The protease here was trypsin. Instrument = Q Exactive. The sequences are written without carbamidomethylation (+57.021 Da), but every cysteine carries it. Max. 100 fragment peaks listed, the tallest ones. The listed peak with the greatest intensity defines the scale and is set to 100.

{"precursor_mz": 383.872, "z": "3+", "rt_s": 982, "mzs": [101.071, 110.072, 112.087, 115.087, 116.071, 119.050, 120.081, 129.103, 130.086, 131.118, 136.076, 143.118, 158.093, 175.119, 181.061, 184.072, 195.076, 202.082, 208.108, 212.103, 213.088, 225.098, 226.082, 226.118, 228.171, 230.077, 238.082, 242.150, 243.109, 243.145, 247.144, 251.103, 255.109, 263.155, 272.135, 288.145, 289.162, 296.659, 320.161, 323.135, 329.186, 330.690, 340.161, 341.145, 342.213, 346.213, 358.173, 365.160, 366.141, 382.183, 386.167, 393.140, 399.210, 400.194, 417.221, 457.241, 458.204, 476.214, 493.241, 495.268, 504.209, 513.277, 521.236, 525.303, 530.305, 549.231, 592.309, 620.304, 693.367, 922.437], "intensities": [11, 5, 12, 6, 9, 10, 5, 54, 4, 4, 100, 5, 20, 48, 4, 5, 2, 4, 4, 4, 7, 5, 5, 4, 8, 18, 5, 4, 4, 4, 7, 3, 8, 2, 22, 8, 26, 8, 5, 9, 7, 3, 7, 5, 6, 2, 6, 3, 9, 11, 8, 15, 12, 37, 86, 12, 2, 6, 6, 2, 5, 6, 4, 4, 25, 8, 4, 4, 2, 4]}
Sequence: VKNDYLQNR
How sure: 98%
Other possibilities: -
Mods: none
Chemical formula: C49H80N16O16
Explained intensity: 64%
Backbone bonds with an ion: 7 of 8
Residues the ladder does not order: V1-K2
Peak labels: 136.076 = imm(Y), 417.221 = y3, 175.119 = y1, 400.194 = y3-NH3, 289.162 = y2, 530.305 = y4, 272.135 = y2-NH3, 158.093 = y1-NH3, 230.077 = ND internal, 393.140 = NDY internal, 399.210 = y3-H2O, 112.087 = imm(R-NH3), 457.241 = b4, 101.071 = imm(Q), 228.171 = b2, 358.173 = KND internal, 513.277 = y4-NH3, 342.213 = b3, 521.236 = KNDY internal, 242.150 = LQ internal, 592.309 = a5, 620.304 = b5, 922.437 = y7, 243.109 = QN internal, 243.145 = KN internal, 202.082 = ND-CO internal, 693.367 = y5